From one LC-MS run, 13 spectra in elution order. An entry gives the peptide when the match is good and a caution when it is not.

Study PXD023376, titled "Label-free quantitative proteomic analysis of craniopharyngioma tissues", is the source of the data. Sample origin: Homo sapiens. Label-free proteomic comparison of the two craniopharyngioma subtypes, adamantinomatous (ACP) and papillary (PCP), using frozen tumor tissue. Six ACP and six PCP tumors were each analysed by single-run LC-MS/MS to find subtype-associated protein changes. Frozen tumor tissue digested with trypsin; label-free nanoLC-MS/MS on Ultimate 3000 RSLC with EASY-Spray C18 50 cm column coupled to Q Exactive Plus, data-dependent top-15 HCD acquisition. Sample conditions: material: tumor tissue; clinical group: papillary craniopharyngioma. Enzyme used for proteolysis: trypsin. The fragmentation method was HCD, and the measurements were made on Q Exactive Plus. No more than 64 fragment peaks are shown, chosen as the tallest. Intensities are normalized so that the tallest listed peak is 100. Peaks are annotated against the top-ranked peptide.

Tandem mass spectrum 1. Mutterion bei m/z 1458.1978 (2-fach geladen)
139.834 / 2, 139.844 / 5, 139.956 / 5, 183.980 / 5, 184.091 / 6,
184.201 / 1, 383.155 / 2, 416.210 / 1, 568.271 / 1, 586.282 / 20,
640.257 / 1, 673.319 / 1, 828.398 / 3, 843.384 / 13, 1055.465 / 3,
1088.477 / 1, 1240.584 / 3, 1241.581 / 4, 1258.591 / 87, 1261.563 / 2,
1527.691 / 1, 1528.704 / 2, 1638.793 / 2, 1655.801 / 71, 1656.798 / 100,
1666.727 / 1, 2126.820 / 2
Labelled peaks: none made
Suggested sequence: no peptide assigned
Neutral mass: 2914.381 Da

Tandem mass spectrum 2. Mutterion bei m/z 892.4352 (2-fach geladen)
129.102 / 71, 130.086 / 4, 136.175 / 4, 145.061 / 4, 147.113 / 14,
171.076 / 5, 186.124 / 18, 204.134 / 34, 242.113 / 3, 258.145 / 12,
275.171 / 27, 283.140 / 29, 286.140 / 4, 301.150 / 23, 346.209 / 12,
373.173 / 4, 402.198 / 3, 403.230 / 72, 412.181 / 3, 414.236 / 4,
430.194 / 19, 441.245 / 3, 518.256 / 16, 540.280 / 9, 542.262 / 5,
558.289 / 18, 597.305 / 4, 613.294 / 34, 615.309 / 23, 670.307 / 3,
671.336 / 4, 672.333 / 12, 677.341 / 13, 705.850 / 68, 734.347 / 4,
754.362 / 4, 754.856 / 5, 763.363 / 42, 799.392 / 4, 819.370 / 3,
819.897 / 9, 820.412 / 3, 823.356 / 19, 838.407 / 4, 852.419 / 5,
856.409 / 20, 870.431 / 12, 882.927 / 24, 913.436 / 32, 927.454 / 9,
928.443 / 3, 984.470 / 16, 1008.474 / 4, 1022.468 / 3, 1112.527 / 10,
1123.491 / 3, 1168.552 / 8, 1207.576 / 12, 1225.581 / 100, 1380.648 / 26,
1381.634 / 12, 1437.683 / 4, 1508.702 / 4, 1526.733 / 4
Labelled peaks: none made
Suggested sequence: none found
Neutral mass: 1782.856 Da

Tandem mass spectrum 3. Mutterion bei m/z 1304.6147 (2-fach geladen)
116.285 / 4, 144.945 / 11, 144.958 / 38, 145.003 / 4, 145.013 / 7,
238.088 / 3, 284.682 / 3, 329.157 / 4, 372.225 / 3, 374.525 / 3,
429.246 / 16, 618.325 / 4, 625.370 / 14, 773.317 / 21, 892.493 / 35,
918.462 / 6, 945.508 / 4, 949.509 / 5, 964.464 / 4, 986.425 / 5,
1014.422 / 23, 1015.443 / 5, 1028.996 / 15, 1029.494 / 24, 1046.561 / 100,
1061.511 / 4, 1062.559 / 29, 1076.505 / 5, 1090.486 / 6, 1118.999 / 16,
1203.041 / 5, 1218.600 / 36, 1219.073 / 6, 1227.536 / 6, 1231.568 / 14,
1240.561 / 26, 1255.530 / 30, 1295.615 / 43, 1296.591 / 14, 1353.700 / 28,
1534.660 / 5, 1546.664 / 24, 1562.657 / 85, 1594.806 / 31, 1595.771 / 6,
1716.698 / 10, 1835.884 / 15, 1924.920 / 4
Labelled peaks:
372.225 → y4
429.246 → y5 +G
625.370 → y7 +PV
892.493 → y10 +PP[Oxidation]G
949.509 → y11 +G
1046.561 → y12 +P
1353.700 → y15 +P[Oxidation]GH
1594.806 → y18 +P[Oxidation]GA
1835.884 → y21 +P[Oxidation]GA
918.462 → y21 2+
1218.600 → y27 2+
329.157 → b3 +GDR
773.317 → b8
1014.422 → b11 +P[Oxidation]GA
1255.530 → b14 +P[Oxidation]GA
1562.657 → b17 +P[Oxidation]GH
1090.486 → b24 2+
1118.999 → b25 2+ +G
1203.041 → b27 2+ +PA
1231.568 → b28 2+ +G
986.425 → a11
1227.536 → a14
1534.660 → a17
1295.615 → precursor-H2O 2+
Suggested sequence: GDRGENGSP[Oxidation]GAP[Oxidation]GAP[Oxidation]GHPGPP[Oxidation]GPVGPAGK - less likely
Neutral mass: 2607.215 Da

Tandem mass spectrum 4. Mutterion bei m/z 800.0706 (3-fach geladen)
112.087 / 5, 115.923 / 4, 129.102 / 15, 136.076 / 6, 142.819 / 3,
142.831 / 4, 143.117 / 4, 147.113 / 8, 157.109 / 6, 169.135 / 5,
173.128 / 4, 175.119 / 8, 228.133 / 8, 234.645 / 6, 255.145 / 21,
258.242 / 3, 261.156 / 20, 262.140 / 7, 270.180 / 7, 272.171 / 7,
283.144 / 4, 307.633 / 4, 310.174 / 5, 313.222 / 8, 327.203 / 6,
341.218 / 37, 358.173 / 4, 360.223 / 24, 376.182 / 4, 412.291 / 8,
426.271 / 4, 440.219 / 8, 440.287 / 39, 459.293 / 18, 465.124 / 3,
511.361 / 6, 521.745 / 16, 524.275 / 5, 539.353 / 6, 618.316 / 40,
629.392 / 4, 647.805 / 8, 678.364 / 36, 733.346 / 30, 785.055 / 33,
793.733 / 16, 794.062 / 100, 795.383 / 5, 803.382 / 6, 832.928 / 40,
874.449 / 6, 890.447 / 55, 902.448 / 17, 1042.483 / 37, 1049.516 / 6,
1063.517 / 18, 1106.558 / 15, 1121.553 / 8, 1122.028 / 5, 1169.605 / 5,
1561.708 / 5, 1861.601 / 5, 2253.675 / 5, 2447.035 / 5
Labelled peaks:
175.119 → y1 +R
272.171 → y2 +P
618.316 → y6
733.346 → y7 +D
1042.483 → y10 +PPD
521.745 → y10 2+
803.382 → b8
902.448 → b9 +V
678.364 → b13 2+
832.928 → b16 2+ +PPD
890.447 → b17 2+ +D
1063.517 → b21 2+
157.109 → y1-H2O
255.145 → y2-NH3
358.173 → y7-H2O 2+
793.733 → precursor-H2O 3+
794.062 → precursor-NH3 3+
112.087 → imm(R-NH3)
Suggested sequence: RVC[Carbamidomethyl]TTAGGVPVTRPPDDSTSAPR with an M+1 precursor - highly likely
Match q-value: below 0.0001 | Neutral mass: 2397.190 Da (M+1 peak)

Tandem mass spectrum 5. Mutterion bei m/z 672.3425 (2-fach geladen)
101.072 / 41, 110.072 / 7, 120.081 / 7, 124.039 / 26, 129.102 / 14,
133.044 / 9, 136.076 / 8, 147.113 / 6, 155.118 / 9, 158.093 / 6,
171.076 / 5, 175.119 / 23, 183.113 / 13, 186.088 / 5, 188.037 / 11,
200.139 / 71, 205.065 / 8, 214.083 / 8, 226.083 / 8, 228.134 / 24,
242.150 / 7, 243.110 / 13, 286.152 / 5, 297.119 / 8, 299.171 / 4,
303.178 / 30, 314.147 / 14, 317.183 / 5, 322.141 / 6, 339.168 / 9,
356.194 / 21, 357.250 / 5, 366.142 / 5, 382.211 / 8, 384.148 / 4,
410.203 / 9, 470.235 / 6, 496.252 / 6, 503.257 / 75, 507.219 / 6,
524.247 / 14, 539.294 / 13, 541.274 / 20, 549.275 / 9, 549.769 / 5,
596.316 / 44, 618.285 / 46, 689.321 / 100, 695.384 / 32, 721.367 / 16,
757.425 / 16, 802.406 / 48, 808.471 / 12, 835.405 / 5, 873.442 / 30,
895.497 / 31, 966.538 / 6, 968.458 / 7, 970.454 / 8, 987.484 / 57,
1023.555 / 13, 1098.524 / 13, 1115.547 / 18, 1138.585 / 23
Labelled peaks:
175.119 → y1 +R
303.178 → y2 +Q
503.257 → y4 +EA
1115.547 → y9
228.134 → b2 +QV
299.171 → b3 +A
158.093 → y1-NH3
286.152 → y2-NH3
1098.524 → y9-NH3
549.275 → y9-H2O 2+
549.769 → y9-NH3 2+
410.203 → b4-NH3
101.072 → a1
200.139 → a2
Suggested sequence: QVAQQEREAQR with an M+1 precursor - highly likely
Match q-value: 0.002 | Neutral mass: 1342.670 Da (M+1 peak)

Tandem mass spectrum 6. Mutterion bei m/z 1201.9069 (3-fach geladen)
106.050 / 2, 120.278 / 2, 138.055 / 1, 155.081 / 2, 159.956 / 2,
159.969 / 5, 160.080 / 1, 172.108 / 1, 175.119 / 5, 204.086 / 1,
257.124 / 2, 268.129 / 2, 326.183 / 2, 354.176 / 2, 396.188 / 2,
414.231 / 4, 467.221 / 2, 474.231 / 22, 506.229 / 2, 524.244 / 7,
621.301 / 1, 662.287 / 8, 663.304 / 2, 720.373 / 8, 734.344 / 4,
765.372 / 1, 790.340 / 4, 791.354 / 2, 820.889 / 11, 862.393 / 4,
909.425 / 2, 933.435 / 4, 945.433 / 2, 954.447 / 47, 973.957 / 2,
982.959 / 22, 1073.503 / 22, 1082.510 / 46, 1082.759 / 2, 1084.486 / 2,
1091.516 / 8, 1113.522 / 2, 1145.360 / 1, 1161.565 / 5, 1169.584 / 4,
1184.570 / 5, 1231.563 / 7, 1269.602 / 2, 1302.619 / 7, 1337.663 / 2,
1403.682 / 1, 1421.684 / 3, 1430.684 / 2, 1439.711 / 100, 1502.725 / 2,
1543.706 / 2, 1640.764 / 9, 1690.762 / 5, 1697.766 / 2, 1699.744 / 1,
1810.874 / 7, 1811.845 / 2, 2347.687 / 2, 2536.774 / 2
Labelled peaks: none made
Suggested sequence: not identified
Neutral mass: 3602.699 Da

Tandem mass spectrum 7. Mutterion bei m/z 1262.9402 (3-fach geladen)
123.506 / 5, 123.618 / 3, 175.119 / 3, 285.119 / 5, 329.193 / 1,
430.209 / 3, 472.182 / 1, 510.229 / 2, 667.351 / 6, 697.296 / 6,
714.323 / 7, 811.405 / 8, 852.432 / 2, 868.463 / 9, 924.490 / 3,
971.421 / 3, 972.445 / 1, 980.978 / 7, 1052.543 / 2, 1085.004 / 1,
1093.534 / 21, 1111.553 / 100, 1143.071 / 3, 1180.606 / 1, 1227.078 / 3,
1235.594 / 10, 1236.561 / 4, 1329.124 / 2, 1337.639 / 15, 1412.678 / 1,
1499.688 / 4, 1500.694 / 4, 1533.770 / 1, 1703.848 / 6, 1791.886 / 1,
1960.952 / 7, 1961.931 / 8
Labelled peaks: none made
Suggested sequence: no peptide assigned
Neutral mass: 3785.799 Da

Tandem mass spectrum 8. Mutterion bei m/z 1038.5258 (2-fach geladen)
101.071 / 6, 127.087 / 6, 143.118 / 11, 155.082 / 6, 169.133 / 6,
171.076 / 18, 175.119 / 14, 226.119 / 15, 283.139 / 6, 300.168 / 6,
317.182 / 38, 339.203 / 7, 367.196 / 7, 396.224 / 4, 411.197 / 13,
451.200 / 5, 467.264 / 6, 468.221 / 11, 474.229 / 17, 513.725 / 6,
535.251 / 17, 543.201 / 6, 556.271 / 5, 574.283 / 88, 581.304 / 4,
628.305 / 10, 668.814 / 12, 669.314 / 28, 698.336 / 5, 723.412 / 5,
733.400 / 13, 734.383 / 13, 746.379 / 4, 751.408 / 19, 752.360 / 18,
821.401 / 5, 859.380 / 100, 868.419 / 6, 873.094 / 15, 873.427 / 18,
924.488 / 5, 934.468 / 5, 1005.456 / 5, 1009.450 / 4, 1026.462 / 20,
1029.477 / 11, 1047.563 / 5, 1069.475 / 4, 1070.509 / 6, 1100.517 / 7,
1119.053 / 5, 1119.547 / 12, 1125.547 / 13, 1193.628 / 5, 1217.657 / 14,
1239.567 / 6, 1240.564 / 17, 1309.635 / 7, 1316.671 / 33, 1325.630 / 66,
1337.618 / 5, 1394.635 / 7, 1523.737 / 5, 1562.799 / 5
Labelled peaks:
317.182 → y3 +P[Oxidation]GK
574.283 → y6 +P[Oxidation]GS
859.380 → y9 +P[Oxidation]GD
1029.477 → y11 +GI
1100.517 → y12 +A
1325.630 → y15 +PGA
868.419 → y19 2+
751.408 → b8
1047.563 → b12
1217.657 → b14 +GI
556.271 → y6-H2O
733.400 → b8-H2O
734.383 → b8-NH3
143.118 → a2
723.412 → a8
127.087 → internal GP-CO
155.082 → internal GP
171.076 → internal P[Oxidation]G
226.119 → internal PQ
283.139 → internal GPQ
396.224 → internal LGPQ
411.197 → internal PQGQ
467.264 → internal PGAAGI
543.201 → internal P[Oxidation]GDP[Oxidation]GS
101.071 → imm(Q)
Suggested sequence: GLLGPQGQPGAAGIP[Oxidation]GDP[Oxidation]GSP[Oxidation]GK - about even
Neutral mass: 2075.037 Da

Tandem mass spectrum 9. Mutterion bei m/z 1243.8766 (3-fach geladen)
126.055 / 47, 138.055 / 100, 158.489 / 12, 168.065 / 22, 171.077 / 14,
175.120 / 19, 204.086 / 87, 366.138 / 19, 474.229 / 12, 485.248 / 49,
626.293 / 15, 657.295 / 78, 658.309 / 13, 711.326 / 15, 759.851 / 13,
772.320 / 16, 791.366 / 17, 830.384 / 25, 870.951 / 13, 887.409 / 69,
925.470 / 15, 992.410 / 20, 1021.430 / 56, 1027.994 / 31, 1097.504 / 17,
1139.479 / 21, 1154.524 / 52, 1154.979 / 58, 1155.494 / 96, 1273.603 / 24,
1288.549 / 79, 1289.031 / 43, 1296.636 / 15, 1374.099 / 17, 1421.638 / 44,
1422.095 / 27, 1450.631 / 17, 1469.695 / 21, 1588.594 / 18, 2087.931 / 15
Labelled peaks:
175.120 → y1 +R
485.248 → y3 +FY
657.295 → y5 +GD
772.320 → y6 +D
992.410 → y8 +GY
1139.479 → y9 +F
1588.594 → y14
1021.430 → y19 2+
1154.979 → y22 2+ +PP[Oxidation]G
1288.549 → y25 2+ +PP[Oxidation]G
1422.095 → y28 2+ +P[Oxidation]PG
1450.631 → y29 2+ +G
830.384 → b9
887.409 → b10 +G
1097.504 → b12 +P[Oxidation]P
1154.524 → b13 +G
626.293 → b14 2+ +P
1421.638 → b16 +P[Oxidation]G
711.326 → b16 2+
759.851 → b17 2+ +P
1027.994 → b23 2+
171.077 → internal GP[Oxidation]
Suggested sequence: GPQGHQGPAGP[Oxidation]PGPP[Oxidation]GPP[Oxidation]GPP[Oxidation]GVSGGGYDFGYDGDFYR - less likely or GPQGHQGPAGPP[Oxidation]GPP[Oxidation]GPP[Oxidation]GP[Oxidation]PGVSGGGYDFGYDGDFYR - less likely
The fragments leave the site open.
Neutral mass: 3728.608 Da

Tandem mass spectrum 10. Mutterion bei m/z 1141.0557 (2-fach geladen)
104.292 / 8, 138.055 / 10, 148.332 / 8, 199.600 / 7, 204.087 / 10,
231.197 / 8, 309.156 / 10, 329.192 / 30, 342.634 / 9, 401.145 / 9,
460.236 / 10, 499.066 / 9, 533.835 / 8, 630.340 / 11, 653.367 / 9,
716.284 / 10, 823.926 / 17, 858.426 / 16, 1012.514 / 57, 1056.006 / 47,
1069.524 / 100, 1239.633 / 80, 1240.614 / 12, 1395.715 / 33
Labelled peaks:
329.192 → y3 +GPR
Suggested sequence: VC[Carbamidomethyl]PGPGC[Carbamidomethyl]LIRRGNADTPEGPR with an M+2 precursor - less likely or TIGSTYMAASGLNDSTYDKVGK with an M+2 precursor - less likely
Another sequence also explains some of the peaks.
Neutral mass: 2280.097 Da (M+2 peak)

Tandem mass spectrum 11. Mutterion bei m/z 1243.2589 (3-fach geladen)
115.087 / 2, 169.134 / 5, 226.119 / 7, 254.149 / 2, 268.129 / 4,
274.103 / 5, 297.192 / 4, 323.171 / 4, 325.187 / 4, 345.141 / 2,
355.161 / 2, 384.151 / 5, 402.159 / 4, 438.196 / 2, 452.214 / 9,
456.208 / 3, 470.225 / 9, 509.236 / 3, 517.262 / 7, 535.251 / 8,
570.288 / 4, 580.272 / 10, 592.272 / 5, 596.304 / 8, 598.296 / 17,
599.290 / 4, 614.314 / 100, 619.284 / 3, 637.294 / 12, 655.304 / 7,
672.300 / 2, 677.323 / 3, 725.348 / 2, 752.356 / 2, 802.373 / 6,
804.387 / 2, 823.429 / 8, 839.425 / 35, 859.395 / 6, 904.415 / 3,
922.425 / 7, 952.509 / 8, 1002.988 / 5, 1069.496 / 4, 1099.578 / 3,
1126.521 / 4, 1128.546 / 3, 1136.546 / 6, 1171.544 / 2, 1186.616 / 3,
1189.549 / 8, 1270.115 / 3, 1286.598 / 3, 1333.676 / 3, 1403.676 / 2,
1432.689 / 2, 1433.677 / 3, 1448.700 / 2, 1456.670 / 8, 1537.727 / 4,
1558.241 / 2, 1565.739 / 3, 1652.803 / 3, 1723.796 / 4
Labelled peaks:
823.429 → y7
1565.739 → y31 2+
274.103 → b3 +TGD
345.141 → b4 +A
402.159 → b5 +G
655.304 → b8 +PVG
752.356 → b9 +P
384.151 → b5-H2O
580.272 → b7-H2O
637.294 → b8-H2O
Suggested sequence: TGDAGPVGPPGPPGPPGPPGPPSAGFDFS[Phospho]FLPQPPQEK - less likely or TGDAGPVGPPGPPGPPGPPGPPS[Phospho]AGFDFSFLPQPPQEK - less likely
The fragments leave the site open.
Neutral mass: 3726.755 Da

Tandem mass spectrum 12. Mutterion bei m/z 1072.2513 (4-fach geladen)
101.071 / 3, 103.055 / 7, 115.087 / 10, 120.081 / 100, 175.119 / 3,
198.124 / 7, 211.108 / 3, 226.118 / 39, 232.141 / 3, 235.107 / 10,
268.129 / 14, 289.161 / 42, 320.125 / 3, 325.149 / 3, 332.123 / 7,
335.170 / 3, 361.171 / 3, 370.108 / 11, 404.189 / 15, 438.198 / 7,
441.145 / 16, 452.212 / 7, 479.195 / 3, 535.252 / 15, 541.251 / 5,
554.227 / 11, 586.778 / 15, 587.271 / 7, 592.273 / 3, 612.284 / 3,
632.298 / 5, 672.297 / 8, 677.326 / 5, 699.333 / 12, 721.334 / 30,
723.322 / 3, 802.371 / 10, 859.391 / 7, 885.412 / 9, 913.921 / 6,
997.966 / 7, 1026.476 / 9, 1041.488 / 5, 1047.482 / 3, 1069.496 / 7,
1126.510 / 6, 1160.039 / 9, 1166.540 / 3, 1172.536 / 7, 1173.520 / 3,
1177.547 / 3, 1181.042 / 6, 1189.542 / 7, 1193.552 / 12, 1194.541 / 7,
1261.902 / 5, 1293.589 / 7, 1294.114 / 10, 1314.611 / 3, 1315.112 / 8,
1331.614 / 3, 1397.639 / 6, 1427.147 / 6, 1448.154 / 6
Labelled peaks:
535.252 → y4
268.129 → y4 2+
325.149 → y5 2+ +N
1193.552 → y9
1160.039 → y19 2+
541.251 → b5-NH3
672.297 → b6-NH3
101.071 → a1
Suggested sequence: QQTLSMLQDGAAPTP[Oxidation]GEEPPLMQ[Ammonia-loss]EITAMQDRC[Carbamidomethyl]LNMQEK - less likely
Neutral mass: 4284.976 Da

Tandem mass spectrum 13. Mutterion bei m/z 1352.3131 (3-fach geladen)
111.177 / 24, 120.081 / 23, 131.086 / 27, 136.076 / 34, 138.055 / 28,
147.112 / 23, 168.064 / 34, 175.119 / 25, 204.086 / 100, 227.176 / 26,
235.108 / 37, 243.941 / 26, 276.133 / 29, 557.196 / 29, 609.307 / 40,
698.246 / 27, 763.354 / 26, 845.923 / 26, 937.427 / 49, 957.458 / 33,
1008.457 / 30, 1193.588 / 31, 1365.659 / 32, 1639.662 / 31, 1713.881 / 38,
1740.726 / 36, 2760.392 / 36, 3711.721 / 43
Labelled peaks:
147.112 → y1 +K
763.354 → y6
937.427 → y8 +SS
1008.457 → y9 +A
1639.662 → y15
1740.726 → y16 +T
235.108 → b2 +YA
609.307 → b5 +FQV
120.081 → imm(F)
136.076 → imm(Y)
Suggested sequence: YAFQVIGELHSQLDGSEVLLLTDGEDNTASSC[Carbamidomethyl]IDEVK with an M+2 precursor - about even
Neutral mass: 4053.917 Da (M+2 peak)